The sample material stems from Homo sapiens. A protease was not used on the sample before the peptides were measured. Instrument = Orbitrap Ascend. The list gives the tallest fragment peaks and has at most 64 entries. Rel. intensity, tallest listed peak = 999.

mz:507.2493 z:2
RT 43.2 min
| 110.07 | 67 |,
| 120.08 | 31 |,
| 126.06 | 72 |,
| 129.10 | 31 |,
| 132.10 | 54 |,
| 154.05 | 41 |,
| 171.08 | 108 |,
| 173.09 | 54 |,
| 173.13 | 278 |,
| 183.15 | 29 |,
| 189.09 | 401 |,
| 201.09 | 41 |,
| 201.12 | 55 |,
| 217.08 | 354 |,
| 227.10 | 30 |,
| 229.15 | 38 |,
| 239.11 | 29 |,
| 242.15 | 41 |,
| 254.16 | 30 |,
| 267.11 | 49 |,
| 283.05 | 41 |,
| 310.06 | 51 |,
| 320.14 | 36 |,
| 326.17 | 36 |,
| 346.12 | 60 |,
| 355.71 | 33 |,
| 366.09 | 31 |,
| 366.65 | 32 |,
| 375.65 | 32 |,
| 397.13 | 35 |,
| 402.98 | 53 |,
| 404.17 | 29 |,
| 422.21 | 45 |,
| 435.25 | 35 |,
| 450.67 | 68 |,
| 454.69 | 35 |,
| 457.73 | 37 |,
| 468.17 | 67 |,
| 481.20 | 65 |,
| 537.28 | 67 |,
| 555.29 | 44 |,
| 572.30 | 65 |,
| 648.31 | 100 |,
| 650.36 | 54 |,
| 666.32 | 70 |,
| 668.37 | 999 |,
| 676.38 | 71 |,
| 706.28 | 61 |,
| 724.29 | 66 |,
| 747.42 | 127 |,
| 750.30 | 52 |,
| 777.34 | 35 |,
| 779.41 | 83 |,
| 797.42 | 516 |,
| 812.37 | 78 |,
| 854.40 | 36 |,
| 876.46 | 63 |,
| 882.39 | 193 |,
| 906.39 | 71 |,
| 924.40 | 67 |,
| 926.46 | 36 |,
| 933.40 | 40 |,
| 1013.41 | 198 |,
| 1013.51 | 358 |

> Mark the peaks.
668.37 y6
797.42 y7
189.09 a2
217.08 b2
882.39 b8
779.41 y7-H2O
537.28 internal PRGPE
346.12 b3
650.36 y6-H2O
132.10 y1
854.40 a8
926.46 y8
227.10 internal EP
254.16 internal PR

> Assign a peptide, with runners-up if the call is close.
SEEPRGPEL (95%)